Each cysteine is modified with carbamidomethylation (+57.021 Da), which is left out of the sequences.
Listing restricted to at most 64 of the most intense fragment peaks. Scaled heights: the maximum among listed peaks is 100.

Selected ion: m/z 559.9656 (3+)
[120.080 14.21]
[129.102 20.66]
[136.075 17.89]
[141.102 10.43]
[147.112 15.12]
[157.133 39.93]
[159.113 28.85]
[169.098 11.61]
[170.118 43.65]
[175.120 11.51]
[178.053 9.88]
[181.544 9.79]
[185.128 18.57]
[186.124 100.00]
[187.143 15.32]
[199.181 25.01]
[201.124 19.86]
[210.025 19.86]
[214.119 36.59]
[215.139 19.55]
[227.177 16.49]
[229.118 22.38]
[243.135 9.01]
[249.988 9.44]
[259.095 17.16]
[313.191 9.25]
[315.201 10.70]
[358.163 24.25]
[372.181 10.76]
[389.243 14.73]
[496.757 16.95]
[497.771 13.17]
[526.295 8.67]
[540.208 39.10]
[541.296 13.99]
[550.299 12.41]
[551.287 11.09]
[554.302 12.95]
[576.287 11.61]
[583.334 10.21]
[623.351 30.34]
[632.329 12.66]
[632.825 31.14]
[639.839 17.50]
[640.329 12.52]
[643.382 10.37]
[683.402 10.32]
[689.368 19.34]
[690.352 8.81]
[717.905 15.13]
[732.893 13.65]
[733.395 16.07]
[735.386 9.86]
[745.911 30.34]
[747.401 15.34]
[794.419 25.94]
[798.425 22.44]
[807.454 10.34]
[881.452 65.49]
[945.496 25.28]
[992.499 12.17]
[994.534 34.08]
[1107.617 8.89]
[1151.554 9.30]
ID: NVVEELLSGNPHIEK
ID confidence: 99%
Runners-up: -
Mods: none; Calculated mass: 1676.8733 Da; Mass error: +1.0 ppm; Intensity explained: 35%; Backbone bonds with an ion: 10 of 14; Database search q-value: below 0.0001; Protein's organism: Homo sapiens; Precursor neutral mass: 1676.875 Da; Order not shown by the fragments: N1-V2, G9-N10, I13-E14
Peaks accounted for: 147.112 y1 +K | 389.243 y3 +IE | 526.295 y4 +H | 623.351 y5 +P | 794.419 y7 +GN | 881.452 y8 +S | 994.534 y9 +L | 497.771 y9^2+ | 1107.617 y10 +L | 732.893 y13^2+ +VEE | 214.119 b2 +NV | 313.191 b3 +V | 129.102 y1-H2O | 186.124 a2 | 358.163 internal VEE | 733.395 y13^2+ 13C

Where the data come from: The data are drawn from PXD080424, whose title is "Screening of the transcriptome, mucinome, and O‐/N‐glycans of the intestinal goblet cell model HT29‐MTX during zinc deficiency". Species: Homo sapiens. The digest was prepared with trypsin. Fragmentation: HCD; instrument: Orbitrap Eclipse.